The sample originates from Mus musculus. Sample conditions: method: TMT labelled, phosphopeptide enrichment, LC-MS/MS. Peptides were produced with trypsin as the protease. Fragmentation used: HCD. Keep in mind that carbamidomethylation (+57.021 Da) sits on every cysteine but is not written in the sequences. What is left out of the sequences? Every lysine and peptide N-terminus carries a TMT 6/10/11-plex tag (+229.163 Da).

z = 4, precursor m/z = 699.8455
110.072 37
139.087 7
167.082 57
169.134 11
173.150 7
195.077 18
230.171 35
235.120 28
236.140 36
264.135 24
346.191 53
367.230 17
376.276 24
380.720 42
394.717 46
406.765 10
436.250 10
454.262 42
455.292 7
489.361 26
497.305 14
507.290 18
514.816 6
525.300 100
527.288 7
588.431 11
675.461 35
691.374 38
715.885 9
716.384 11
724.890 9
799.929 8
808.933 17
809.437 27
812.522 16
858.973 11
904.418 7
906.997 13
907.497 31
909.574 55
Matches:
#1 HSAPS(ph)PPVS(ph)VGSEEHPHSVLK (0.50)
#2 HSAPS(ph)PPVSVGS(ph)EEHPHSVLK (0.50)
The doubt is over which residue is modified.
Organism: Mus musculus
Neutral mass: 2795.353 Da
Identified fragments (first sequence): b3 (525.300); y6 (909.574); b5-H3PO4²⁺ (346.191); b6-H3PO4²⁺ (394.717); b2 (454.262); b5-H3PO4 (691.374); H immonium (110.072); y4 (675.461); tag ion (230.171); internal HP (235.120); y13-H3PO4²⁺ M+1 (809.437); y2 (489.361); y1 (376.276); b3-H2O (507.290); y13-H3PO4²⁺ (808.933); b1 (367.230); y5 (812.522); a3 (497.305); y15-H3PO4²⁺ (906.997); y3 (588.431); y11-NH3²⁺ (716.384); y5²⁺ (406.765); b2-H2O (436.250); y11-H2O²⁺ (715.885); y11²⁺ (724.890); y6²⁺ (455.292); y7-H2O²⁺ (514.816)